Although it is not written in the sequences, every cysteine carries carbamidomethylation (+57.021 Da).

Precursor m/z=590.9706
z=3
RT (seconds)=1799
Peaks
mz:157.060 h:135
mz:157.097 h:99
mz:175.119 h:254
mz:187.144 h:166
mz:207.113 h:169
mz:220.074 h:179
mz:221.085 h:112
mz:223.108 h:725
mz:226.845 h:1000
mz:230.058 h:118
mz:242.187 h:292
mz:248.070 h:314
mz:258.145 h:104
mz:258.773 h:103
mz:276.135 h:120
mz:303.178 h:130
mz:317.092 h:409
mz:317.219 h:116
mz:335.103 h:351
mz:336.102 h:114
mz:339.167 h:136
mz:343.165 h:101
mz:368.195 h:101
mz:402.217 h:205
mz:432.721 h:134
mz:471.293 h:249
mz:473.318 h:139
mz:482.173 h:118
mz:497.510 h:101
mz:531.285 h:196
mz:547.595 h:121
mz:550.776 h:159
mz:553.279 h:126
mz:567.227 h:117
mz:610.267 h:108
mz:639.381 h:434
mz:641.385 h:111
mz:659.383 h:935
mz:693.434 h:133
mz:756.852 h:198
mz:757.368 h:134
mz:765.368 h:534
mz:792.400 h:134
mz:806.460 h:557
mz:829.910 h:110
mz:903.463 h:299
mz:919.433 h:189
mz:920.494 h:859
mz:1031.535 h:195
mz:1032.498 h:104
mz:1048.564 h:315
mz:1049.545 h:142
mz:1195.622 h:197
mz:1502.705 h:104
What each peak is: 242.187 [b2], 317.092 [internal CSS-H2O], 317.219 [y3], 335.103 [internal CSS], 402.217 [b3], 473.318 [y4], 482.173 [internal CSSF], 553.279 [y14^3], 659.383 [y6], 756.852 [y13-NH3^2], 765.368 [y13^2], 806.460 [y7], 903.463 [y8-NH3], 920.494 [y8], 1031.535 [y9-NH3], 1048.564 [y9], 1195.622 [y10]
Ranking:
- LKCSSFQNFGERAVK 99%
PTMs: only the fixed ones
Theoretical neutral mass: 1769.8883 Da
Share of listed intensity explained: 46%
Backbone bonds with an ion: 10 of 14
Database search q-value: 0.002
Protein's organism: Equus caballus
Measured neutral mass: 1769.890 Da

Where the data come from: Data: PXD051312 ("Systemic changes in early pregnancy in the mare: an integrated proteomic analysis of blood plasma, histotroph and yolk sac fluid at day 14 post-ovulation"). The sample analysed here came from Equus caballus. Experimental condition: health: non-pregnant; time: day 14 post-ovulation. The digesting enzyme was trypsin. Frag. method: HCD.